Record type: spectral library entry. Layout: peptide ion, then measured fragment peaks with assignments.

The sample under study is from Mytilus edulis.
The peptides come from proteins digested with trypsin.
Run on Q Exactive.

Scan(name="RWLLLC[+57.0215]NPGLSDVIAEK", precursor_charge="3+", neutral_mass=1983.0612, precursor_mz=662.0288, peakList=[(147.112,158,"y1"),(155.081,192,"internal PG"),(159.091,60,"imm W"),(173.128,118,"internal LS-CO"),(175.118,61),(185.164,67,"internal VI-CO"),(199.180,118,"internal LL-CO"),(201.123,110,"internal LS"),(213.159,123,"internal VI"),(227.175,141,"internal LL"),(240.134,50),(258.144,162,"y2-H2O"),(275.080,119,"internal C[+57.0215]N"),(276.155,174,"y2"),(296.196,48),(298.166,115),(302.133,133,"internal SDV"),(343.186,52,"b2"),(347.192,414,"y3"),(415.217,126,"internal LSDV"),(424.218,53),(452.210,57),(456.271,261,"b3"),(460.277,258,"y4"),(470.224,185,"internal PGLSD"),(486.248,46),(514.782,204,"y10²⁺"),(523.281,48),(531.248,47),(541.289,47),(541.362,283,"a4"),(547.283,149,"b9-NH3²⁺"),(552.331,53,"b4-NH3"),(554.774,58),(557.303,191),(559.342,169,"y5"),(569.357,999,"b4"),(654.447,351,"a5"),(674.369,116,"y6"),(678.320,56),(682.442,816,"b5"),(693.390,47),(743.385,52,"y7-H2O"),(751.464,268),(761.400,575,"y7"),(779.401,55),(814.473,198,"a6"),(842.464,464,"b6"),(859.498,234),(860.512,107),(874.486,302,"y8"),(882.453,46),(911.487,105),(912.477,110),(928.517,353,"a7"),(931.509,483,"y9"),(939.477,66,"b7-NH3"),(956.512,895,"b7"),(977.521,68),(1028.558,705,"y10"),(1062.559,48),(1096.558,55),(1110.588,183,"b9"),(1112.611,50)])
How sure: very high, 99%

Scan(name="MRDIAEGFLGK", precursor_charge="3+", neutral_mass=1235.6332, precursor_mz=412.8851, peakList=[(86.097,593,"imm L/I"),(88.039,46,"imm D"),(102.055,332,"imm E"),(104.053,120,"imm M"),(120.080,654,"imm F"),(129.102,452,"y1-H2O"),(130.065,117),(130.086,245,"y1-NH3"),(132.080,154),(136.075,70),(143.044,162),(147.112,424,"y1"),(158.083,47),(159.091,81),(170.059,52),(173.092,54,"internal AE-CO"),(177.102,155,"internal GF-CO"),(186.123,161,"y2-H2O"),(187.070,89,"internal EG"),(187.086,118),(187.107,82,"y2-NH3"),(201.086,64,"internal AE"),(201.123,44),(202.091,81,"b3²⁺"),(204.134,819,"y2"),(205.097,106,"internal GF"),(220.633,97),(233.165,49),(244.635,229),(246.180,326),(256.108,56),(271.121,111,"b2-NH3"),(274.118,399),(279.097,116),(280.154,73),(284.101,77),(288.150,73,"b2"),(302.113,63),(316.128,44,"internal EGF-H2O"),(317.217,439,"y3"),(318.180,39,"internal GFL"),(331.190,120),(334.138,101,"internal EGF"),(357.223,169),(361.206,65),(386.148,58,"b3-NH3"),(403.175,999,"b3"),(405.173,46,"internal AEGF"),(420.200,78),(429.193,38),(464.284,91,"y4"),(488.263,306,"a4"),(515.275,61),(516.258,660,"b4"),(518.258,43),(521.306,370,"y5"),(524.270,264),(559.299,244,"a5"),(587.295,469,"b5"),(632.339,162,"y6-H2O"),(650.348,184,"y6"),(688.342,39,"a6"),(716.336,57,"b6"),(773.357,106,"b7")])
How sure: very high, 99%

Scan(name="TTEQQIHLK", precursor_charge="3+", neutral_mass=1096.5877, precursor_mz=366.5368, peakList=[(84.045,999,"imm E-H2O"),(84.081,430,"imm K-NH3"),(86.097,605,"imm L/I"),(101.071,429,"imm Q"),(102.055,257,"imm E"),(110.071,524,"imm H"),(112.076,178),(117.066,75),(129.066,297),(129.102,367,"y1-H2O"),(130.086,912,"y1-NH3"),(140.070,156),(141.065,65),(145.061,100),(147.076,61),(147.113,364,"y1"),(157.097,235),(159.076,72),(167.081,141),(168.065,86),(175.107,305,"a2"),(175.119,185),(185.092,197,"b2-H2O"),(195.076,63),(203.102,477,"b2"),(212.102,83),(213.087,92),(223.155,208),(231.097,134),(240.097,301),(251.150,506),(257.124,95),(260.196,308,"y2"),(272.171,171),(274.186,63),(351.128,82),(357.189,95),(357.695,65),(362.180,113),(364.234,87,"internal IHL"),(368.156,143),(374.727,119),(375.220,164,"y6-NH3²⁺"),(379.204,78),(397.254,496,"y3"),(430.734,118),(439.247,120,"y7-H2O²⁺"),(460.266,232),(462.247,77),(472.287,162),(489.267,79),(490.238,128),(510.340,206,"y4"),(515.328,72),(571.299,72),(588.323,89),(603.328,74),(618.317,116),(620.370,72),(621.372,170,"y5-NH3"),(638.398,173,"y5"),(645.346,60),(749.428,150,"y6-NH3"),(766.456,132,"y6")])
How sure: very high, 99%

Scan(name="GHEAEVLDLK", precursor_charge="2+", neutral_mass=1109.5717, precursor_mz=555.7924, peakList=[(84.045,165,"imm E-H2O"),(84.081,513,"imm K-NH3"),(86.096,999,"imm L/I"),(87.055,59),(101.071,71),(102.054,105,"imm E"),(110.071,246,"imm H"),(119.081,131),(120.080,161),(122.071,114),(129.102,488,"y1-H2O"),(130.086,311,"y1-NH3"),(136.075,328),(147.112,478,"y1"),(150.065,54),(157.133,28),(166.060,28),(167.092,280,"a2"),(173.092,71,"internal EA-CO"),(173.128,83),(175.118,67),(178.061,212),(183.112,59),(187.144,55),(195.087,668,"b2"),(197.127,29),(201.086,74,"internal EA"),(201.122,122,"internal EV-CO"),(215.138,33),(226.117,43),(229.117,98,"internal EV"),(230.113,112),(235.107,28),(242.184,60,"y2-H2O"),(244.165,49),(260.196,351,"y2"),(300.154,66,"internal AEV"),(306.117,56,"b3-H2O"),(324.129,235,"b3"),(328.184,32,"internal VLD"),(330.127,86,"internal EAE"),(358.207,25),(375.222,83,"y3"),(395.164,72,"b4"),(488.305,60,"y4"),(524.206,90,"b5"),(538.268,96),(588.240,25),(601.799,26),(623.277,137,"b6"),(632.325,32),(633.337,50),(657.304,25),(696.352,30),(780.398,70),(787.448,116,"y7"),(797.363,69),(816.352,28),(851.385,87,"b8"),(880.444,56),(881.450,180),(916.504,114,"y8"),(917.492,49),(997.442,57)])
How sure: very high, 99%